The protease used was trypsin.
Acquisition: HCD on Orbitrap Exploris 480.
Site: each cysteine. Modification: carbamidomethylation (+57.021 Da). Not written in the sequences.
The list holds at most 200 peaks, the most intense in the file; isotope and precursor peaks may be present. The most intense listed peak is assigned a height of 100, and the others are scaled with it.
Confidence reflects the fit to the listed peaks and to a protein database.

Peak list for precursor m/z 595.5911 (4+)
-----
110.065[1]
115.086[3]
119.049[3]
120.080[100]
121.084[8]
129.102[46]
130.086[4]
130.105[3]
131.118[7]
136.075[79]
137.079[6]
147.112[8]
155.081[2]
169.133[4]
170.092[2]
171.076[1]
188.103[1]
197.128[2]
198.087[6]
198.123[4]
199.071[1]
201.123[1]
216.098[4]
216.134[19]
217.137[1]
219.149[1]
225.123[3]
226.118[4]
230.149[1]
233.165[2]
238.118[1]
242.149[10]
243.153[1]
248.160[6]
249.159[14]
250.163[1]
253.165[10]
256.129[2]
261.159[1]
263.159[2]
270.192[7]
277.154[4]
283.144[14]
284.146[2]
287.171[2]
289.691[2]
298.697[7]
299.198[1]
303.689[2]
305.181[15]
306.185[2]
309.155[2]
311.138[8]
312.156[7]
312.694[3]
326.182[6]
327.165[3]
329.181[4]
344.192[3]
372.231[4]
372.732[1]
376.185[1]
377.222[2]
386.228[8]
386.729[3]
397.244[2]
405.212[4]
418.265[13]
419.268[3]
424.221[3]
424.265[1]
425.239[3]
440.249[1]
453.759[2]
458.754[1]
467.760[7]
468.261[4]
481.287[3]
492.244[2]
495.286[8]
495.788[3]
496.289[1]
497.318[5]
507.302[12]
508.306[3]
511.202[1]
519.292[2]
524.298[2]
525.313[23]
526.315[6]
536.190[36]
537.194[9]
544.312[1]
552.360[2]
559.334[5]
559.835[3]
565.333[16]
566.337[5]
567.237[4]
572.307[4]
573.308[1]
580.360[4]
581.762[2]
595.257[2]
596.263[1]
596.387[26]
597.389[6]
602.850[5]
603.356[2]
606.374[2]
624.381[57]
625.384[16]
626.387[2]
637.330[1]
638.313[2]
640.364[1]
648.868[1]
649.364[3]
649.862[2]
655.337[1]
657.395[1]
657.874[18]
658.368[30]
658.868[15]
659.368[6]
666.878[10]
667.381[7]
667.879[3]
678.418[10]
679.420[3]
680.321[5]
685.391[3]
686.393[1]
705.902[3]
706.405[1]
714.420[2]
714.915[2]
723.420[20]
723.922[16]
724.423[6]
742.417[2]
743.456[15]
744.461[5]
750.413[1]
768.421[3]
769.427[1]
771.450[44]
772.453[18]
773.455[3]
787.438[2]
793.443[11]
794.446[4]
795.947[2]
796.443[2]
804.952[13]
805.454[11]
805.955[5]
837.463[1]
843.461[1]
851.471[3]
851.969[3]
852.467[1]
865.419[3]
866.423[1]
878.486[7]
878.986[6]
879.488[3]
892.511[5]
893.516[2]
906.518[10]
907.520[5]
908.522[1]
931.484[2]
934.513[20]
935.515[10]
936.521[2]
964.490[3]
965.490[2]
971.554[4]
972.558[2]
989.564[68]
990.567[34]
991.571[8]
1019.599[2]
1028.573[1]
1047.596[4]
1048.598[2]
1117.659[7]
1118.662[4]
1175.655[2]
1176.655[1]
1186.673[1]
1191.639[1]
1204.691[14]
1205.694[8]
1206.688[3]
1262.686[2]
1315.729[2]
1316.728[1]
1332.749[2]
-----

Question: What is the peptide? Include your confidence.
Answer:
#1 LRPGTVFYLQSKPVDIFLGTK - 0.99

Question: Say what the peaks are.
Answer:
120.080	Imm-F
121.084	Imm-F isotope
129.102	y1-H2O
130.086	y1-NH3
130.105	y1-H2O isotope
136.075	Imm-Y
137.079	Imm-Y isotope
147.112	y1
155.081	PG internal
169.133	PV-CO internal
188.103	QS-CO internal
197.128	PV internal
198.087	QS-H2O internal
198.123	SK-H2O internal
201.123	y4-NH3++
216.098	QS internal
216.134	SK internal
217.137	SK internal isotope
230.149	y2-H2O
233.165	IF-CO internal
238.118	PGT-H2O internal
242.149	LQ internal
243.153	LQ internal isotope
248.160	y2
249.159	YL-CO internal
250.163	YL-CO internal isotope
253.165	b2-NH3
256.129	PGT internal
261.159	IF internal
263.159	b5++
270.192	b2
277.154	YL internal
283.144	FY-CO internal
284.146	FY-CO internal isotope
287.171	y3-H2O
303.689	b6-H2O++
305.181	y3
306.185	y3 isotope
311.138	FY internal
312.156	PVD internal
312.694	b6++
326.182	QSK-H2O internal
329.181	LQS internal
344.192	QSK internal
376.185	DIF internal
377.222	b7-H2O++
386.228	b7++
386.729	b7++ isotope
405.212	YLQ internal
418.265	y4
419.268	y4 isotope
424.221	FYL internal
424.265	b4
425.239	PVDI internal
440.249	KPVD internal
458.754	b8-H2O++
467.760	b8++
468.261	b8++ isotope
492.244	YLQS internal
495.286	y9++
495.788	y9++ isotope
496.289	y9++ 2nd isotope
497.318	a5
507.302	b5-H2O
508.306	b5-H2O isotope
524.298	b9++
525.313	b5
526.315	b5 isotope
559.334	y10++
559.835	y10++ isotope
565.333	y5
566.337	y5 isotope
572.307	PVDIF internal
573.308	PVDIF internal isotope
596.387	a6
597.389	a6 isotope
602.850	y11++
603.356	y11++ isotope
606.374	b6-H2O
624.381	b6
625.384	b6 isotope
626.387	b6 2nd isotope
657.874	y12-H2O++
658.368	y12-NH3++
658.868	y12-NH3++ isotope
659.368	y12-NH3++ 2nd isotope
666.878	y12++
667.381	y12++ isotope
667.879	y12++ 2nd isotope
678.418	y6
679.420	y6 isotope
685.391	PVDIFL internal
686.393	PVDIFL internal isotope
714.420	y13-H2O++
714.915	y13-H2O++ isotope
723.420	y13++
723.922	y13++ isotope
724.423	y13++ 2nd isotope
743.456	a7
744.461	a7 isotope
771.450	b7
772.453	b7 isotope
773.455	b7 2nd isotope
793.443	y7
794.446	y7 isotope
795.947	y14-H2O++
796.443	y14-NH3++
804.952	y14++
805.454	y14++ isotope
805.955	y14++ 2nd isotope
851.471	b15++
851.969	b15++ isotope
852.467	b15++ 2nd isotope
878.486	y15++
878.986	y15++ isotope
879.488	y15++ 2nd isotope
892.511	y8
893.516	y8 isotope
906.518	a8
907.520	a8 isotope
908.522	a8 2nd isotope
934.513	b8
935.515	b8 isotope
936.521	b8 2nd isotope
971.554	y9-H2O
972.558	y9-H2O isotope
989.564	y9
990.567	y9 isotope
991.571	y9 2nd isotope
1019.599	a9
1047.596	b9
1048.598	b9 isotope
1117.659	y10
1118.662	y10 isotope
1175.655	b10
1176.655	b10 isotope
1186.673	y11-H2O
1204.691	y11
1205.694	y11 isotope
1206.688	y11 2nd isotope
1262.686	b11
1315.729	y12-NH3
1316.728	y12-NH3 isotope
1332.749	y12

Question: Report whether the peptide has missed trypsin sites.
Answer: No site was missed.